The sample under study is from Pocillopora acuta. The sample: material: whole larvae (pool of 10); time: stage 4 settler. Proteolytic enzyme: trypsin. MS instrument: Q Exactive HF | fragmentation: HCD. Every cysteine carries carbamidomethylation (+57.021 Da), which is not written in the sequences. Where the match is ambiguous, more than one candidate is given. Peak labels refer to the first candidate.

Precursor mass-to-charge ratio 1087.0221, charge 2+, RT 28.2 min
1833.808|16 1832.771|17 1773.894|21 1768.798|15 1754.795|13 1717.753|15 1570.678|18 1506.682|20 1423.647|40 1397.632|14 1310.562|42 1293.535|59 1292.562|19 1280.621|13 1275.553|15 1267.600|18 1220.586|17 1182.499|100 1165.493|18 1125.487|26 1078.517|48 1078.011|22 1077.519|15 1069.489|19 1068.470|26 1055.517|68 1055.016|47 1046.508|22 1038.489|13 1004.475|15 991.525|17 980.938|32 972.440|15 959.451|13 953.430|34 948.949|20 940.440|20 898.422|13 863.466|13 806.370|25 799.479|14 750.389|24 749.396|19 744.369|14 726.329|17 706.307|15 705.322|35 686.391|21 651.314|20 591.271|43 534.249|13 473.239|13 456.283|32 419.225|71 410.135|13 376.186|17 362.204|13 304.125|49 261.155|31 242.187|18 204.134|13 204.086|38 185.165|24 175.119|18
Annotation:
| m/z | ion |
|---|---|
| 204.134 | y2 |
| 261.155 | y3 |
| 362.204 | y4 |
| 419.225 | y5 |
| 534.249 | y6 |
| 591.271 | y7 |
| 705.322 | y8 |
| 806.370 | y9 |
| 953.430 | y10 |
| 1068.470 | y11 |
| 1125.487 | y12 |
| 1182.499 | y13 |
| 1310.562 | y14 |
| 1423.647 | y15 |
| 1570.678 | y16 |
| 1717.753 | y17 |
| 1832.771 | y18 |
| 980.938 | y19^2 |
| 456.283 | b4 |
| 750.389 | b6 |
| 863.466 | b7 |
| 991.525 | b8 |
| 1220.586 | b11 |
| 1754.795 | b16 |
| 1165.493 | y13-NH3 |
| 1292.562 | y14-H2O |
| 1293.535 | y14-NH3 |
| 1506.682 | y16-CH4SO |
| 972.440 | y19-NH3^2 |
| 686.391 | b6-CH4SO |
| 185.165 | a2 |
| 1055.016 | precursor-CH4SO^2 |
| 1078.011 | precursor-H2O^2 |
| 1078.517 | precursor-NH3^2 |
| 242.187 | int. IK |
| 410.135 | int. DFM[Oxidation] |
| 1055.517 | precursor-CH4SO^2 isotope |
Top candidate: VIKDFM[Oxidation]IQGGDFTNGDGTGGK (confidence 90%)
Mods: oxidation on M6
Formula: C93H145N25O33S
Error: +6.4 ppm
Intensity explained: 69%